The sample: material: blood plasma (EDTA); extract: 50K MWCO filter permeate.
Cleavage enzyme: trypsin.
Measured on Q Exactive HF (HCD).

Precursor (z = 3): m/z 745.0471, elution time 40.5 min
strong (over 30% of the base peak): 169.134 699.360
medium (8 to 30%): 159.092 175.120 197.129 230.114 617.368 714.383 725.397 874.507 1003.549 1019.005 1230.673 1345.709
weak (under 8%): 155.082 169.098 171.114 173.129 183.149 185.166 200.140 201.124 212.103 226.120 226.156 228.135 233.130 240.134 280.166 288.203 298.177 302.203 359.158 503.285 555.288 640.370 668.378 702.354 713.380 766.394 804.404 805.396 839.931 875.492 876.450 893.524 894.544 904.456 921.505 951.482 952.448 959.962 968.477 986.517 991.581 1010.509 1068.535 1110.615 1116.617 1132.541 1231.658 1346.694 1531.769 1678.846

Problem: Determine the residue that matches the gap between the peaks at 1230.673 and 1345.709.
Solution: Taking the difference yields 115.036, in agreement with aspartate (D), residue mass 115.027.

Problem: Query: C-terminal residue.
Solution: It is arginine (R).

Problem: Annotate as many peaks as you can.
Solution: 175.120 [y1+ +R] | 288.203 [y2+ +L] | 617.368 [y5+ +TEV] | 874.507 [y7+ +KE] | 1003.549 [y8+ +E] | 1116.617 [y9+ +L] | 1230.673 [y10+ +N] | 1345.709 [y11+ +D] | 1531.769 [y12+ +W] | 766.394 [y12++] | 1678.846 [y13+ +F] | 839.931 [y13++] | 904.456 [y14++ +E] | 968.477 [y15++ +Q] | 1019.005 [y16++ +T] | 1068.535 [y17++ +V] | 197.129 [b2+ +PV] | 298.177 [b3+ +T] | 555.288 [b5+ +QE] | 702.354 [b6+ +F] | 986.517 [y8-NH3+] | 959.962 [y15-NH3++] | 280.166 [b3-H2O+] | 169.134 [a2+] | 173.129 [int VT-CO] | 200.140 [int NL-CO] | 201.124 [int VT] | 212.103 [int TQ-H2O] | 228.135 [int NL] | 230.114 [int TQ] | 359.158 [int TQE] | 159.092 [immonium W]

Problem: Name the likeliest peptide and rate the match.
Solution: PVTQEFWDNLEKETEVLR
Certainty: 99%